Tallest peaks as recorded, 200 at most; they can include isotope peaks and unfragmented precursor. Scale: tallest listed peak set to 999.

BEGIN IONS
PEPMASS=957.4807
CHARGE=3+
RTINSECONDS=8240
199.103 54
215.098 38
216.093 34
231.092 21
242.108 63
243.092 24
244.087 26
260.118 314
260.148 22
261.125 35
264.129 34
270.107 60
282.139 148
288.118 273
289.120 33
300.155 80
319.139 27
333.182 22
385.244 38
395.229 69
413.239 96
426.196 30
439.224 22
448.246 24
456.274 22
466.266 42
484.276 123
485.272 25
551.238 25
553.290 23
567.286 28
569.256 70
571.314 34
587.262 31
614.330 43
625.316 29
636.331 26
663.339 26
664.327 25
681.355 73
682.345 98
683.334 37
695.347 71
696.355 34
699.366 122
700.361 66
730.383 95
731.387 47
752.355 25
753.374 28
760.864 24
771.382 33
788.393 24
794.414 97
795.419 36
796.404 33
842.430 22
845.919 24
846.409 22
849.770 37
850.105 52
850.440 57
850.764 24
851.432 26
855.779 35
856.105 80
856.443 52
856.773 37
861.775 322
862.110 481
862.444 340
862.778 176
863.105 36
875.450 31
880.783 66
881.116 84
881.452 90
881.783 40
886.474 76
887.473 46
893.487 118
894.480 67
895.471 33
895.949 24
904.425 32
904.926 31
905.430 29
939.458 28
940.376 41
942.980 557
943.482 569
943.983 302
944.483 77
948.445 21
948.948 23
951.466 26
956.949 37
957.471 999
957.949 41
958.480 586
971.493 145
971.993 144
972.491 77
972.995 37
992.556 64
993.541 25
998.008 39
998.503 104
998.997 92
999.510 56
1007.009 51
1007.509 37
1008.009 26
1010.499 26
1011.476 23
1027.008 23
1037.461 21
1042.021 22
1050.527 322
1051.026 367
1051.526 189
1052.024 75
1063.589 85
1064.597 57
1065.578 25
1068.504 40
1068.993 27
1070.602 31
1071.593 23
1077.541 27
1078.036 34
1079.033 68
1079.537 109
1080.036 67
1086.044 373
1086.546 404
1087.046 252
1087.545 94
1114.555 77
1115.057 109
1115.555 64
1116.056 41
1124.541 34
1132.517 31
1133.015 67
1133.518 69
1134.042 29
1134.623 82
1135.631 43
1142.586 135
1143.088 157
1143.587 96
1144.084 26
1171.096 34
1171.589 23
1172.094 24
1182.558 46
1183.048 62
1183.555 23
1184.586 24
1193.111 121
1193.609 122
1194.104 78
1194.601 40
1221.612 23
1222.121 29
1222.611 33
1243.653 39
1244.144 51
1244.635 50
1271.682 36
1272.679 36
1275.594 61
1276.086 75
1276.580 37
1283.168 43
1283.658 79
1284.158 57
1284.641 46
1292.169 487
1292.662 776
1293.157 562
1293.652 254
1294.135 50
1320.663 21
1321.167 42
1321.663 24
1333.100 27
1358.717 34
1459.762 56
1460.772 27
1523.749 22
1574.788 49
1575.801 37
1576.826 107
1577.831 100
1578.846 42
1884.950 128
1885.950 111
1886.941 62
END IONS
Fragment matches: y4 at 567.286, y5 at 695.347, y6 at 794.414, y7 at 893.487, y8 at 992.556, y9 at 1063.589, y10 at 1134.623, y11 at 1271.682, y12 at 1358.717, y13 at 1459.762, y13 2+ at 730.383, y14 at 1574.788, y17 at 1884.950, y17 2+ at 942.980, y18 2+ at 1007.009, y19 2+ at 1050.527, y20 2+ at 1086.044, y21 2+ at 1142.586, y22 2+ at 1193.111, y24 2+ at 1292.169, y24 3+ at 861.775, b2 at 288.118, b5 at 587.262, b7 at 771.382, b17 2+ at 904.425, y18-H2O 2+ at 998.008, y18-NH3 2+ at 998.503, y19-NH3 2+ at 1042.021, y20-NH3 2+ at 1077.541, y22-NH3 2+ at 1184.586, y24-NH3 2+ at 1283.658, b2-H2O at 270.107, b5-H2O at 569.256, b6-H2O at 682.345, b7-H2O at 753.374, b21-H2O 2+ at 1079.537, internal PTT at 300.155, internal PTTL at 413.239, internal PNVD at 426.196, internal PTTLA at 484.276, b2 isotope at 289.120, y5 isotope at 696.355, y6 isotope at 795.419, y24 3+ isotope at 862.110, y24 3+ 2nd isotope at 862.444, y24 3+ 3rd isotope at 862.778, b17 2+ isotope at 904.926, b17 2+ 2nd isotope at 905.430, y17 2+ isotope at 943.482, y17 2+ 2nd isotope at 943.983, y17 2+ 3rd isotope at 944.483, y18-NH3 2+ isotope at 998.997, y18 2+ isotope at 1007.509, y18 2+ 2nd isotope at 1008.009, y19 2+ isotope at 1051.026, y19 2+ 2nd isotope at 1051.526, y19 2+ 3rd isotope at 1052.024, y9 isotope at 1064.597, y20-NH3 2+ isotope at 1078.036, b21-H2O 2+ isotope at 1080.036, y20 2+ isotope at 1086.546, y20 2+ 2nd isotope at 1087.046, y20 2+ 3rd isotope at 1087.545, y10 isotope at 1135.631, y21 2+ isotope at 1143.088, y21 2+ 2nd isotope at 1143.587, y21 2+ 3rd isotope at 1144.084, y22 2+ isotope at 1193.609, y22 2+ 2nd isotope at 1194.104, y22 2+ 3rd isotope at 1194.601, y11 isotope at 1272.679, y24-NH3 2+ isotope at 1284.158, y24 2+ isotope at 1292.662, y24 2+ 2nd isotope at 1293.157, y24 2+ 3rd isotope at 1293.652, y13 isotope at 1460.772, y14 isotope at 1575.801, y17 isotope at 1885.950, y17 2nd isotope at 1886.941
Possible peptides:
1) [Carbamidomethyl]-TEPTTLASQPNVDTSHAAVVVQQTYR, 35%
2) TE[Carbamidomethyl]PTTLASQPNVDTSHAAVVVQQTYR, 30%
The peaks do not settle the modification site.
Precursor neutral mass: 2869.420 Da

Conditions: Conditions of this sample: organism: Synechococcus; treatment: uninfected. The peptides result from digestion with trypsin. Instrument and fragmentation method: Q Exactive, HCD.